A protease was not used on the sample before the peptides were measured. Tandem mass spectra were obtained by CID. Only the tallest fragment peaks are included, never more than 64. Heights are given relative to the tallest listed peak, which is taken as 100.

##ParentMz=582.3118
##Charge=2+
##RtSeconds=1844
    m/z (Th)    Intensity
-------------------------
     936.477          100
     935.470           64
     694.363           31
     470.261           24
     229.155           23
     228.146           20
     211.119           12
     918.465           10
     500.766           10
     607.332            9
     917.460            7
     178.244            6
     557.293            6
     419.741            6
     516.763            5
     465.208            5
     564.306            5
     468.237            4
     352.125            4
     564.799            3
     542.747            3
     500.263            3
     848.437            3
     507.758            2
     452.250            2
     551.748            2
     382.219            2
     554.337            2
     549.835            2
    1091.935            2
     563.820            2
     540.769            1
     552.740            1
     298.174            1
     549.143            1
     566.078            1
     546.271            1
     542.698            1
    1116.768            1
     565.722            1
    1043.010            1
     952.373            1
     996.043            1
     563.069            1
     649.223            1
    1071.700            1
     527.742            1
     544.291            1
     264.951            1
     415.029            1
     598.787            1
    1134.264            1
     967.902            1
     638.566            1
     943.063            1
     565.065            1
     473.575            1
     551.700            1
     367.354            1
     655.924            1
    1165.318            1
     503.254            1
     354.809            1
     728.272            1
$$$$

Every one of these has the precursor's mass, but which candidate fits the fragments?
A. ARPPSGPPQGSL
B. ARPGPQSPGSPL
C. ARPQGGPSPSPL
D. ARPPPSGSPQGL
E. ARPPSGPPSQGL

B = ARPGPQSPGSPL.

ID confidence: 0.99
Explained peaks: 211.12 b2-17, 228.15 b2, 229.16 y2, 298.17 y3-18, 382.22 b4, 452.25 y5-18, 468.24 b10^2, 470.26 y5, 507.76 b11-18^2, 516.76 b11^2, 557.29 y6, 607.33 b6, 694.36 b7, 848.44 b9, 917.46 b10-18, 918.47 y10-18, 935.47 b10, 936.48 y10